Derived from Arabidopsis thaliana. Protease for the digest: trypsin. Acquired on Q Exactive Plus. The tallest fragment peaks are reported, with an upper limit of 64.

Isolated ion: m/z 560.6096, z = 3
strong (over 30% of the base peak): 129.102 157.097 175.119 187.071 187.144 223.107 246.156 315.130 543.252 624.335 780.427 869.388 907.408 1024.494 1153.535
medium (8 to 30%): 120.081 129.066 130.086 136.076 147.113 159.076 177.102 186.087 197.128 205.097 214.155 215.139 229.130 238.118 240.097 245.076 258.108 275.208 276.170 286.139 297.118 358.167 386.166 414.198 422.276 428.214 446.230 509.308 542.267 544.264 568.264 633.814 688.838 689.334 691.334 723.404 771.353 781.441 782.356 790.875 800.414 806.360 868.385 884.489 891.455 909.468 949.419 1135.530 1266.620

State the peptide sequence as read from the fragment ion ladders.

Taking the precursor at m/z 560.6096 with its charge of 3+, we get a neutral mass of 1678.807 Da.

Starting from water plus a proton (19.018), the y series reads from the C-terminus:
y1 147.113: +128.095 = K
y2 275.208: +128.095 = K
y3 422.276: +147.068 = F
y4 509.308: +87.032 = S
y5 624.335: +115.027 = D
y6 723.404: +99.069 = V
y7 780.427: +57.023 = G
y8 909.468: +129.041 = E
y9 1024.494: +115.026 = D
y10 1153.535: +129.041 = E
y11 1266.620: +113.085 = L/I
Subtracting the last y ion from MH+: 413.19 = a gap that this step does not resolve

b ladder as read from the N-terminus, with a proton (1.007) as the base:
b ion 157.097: +156.090 = maybe R, or G + V; order not shown
b ion 286.139: +129.042 = E
b ion 414.198: +128.059 = Q
b ion 771.353: +357.155 = a gap that this step does not resolve

From these steps alone: [156.090 Da]EQLEDEGVDSFKK. Each L may be isoleucine.

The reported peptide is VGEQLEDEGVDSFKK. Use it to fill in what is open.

- VG: calculated 156.090, observed 156.090
Peptide mass: 1678.805 Da (calculated).

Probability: 99%
Annotated peaks: 120.081 -> Imm-F, 129.102 -> a2, 130.086 -> y1-NH3, 147.113 -> y1, 157.097 -> b2, 159.076 -> int(GE-CO), 187.071 -> int(GE), 240.097 -> int(EQ-H2O), 245.076 -> int(ED), 246.156 -> y4-H2O(2+), 258.108 -> int(EQ), 275.208 -> y2, 276.170 -> int(FK), 286.139 -> b3, 297.118 -> int(GEQ-H2O), 315.130 -> int(GEQ), 414.198 -> b4, 422.276 -> y3, 428.214 -> int(GEQL), 446.230 -> y8-H2O(2+), 509.308 -> y4, 568.264 -> y10-H2O(2+), 624.335 -> y5, 633.814 -> y11(2+), 688.838 -> y12-H2O(2+), 689.334 -> y12-NH3(2+), 723.404 -> y6, 771.353 -> b7, 780.427 -> y7, 782.356 -> y14-NH3(2+), 790.875 -> y14(2+), 891.455 -> y8-H2O, 909.468 -> y8, 1024.494 -> y9, 1135.530 -> y10-H2O, 1153.535 -> y10, 1266.620 -> y11
Probably co-isolated: TLTDFMHTR, charge 2, m/z 561.27; its peaks: 175.119 -> y1, 215.139 -> b2, 544.264 -> y4, 691.334 -> y5, 806.360 -> y6, 907.408 -> y7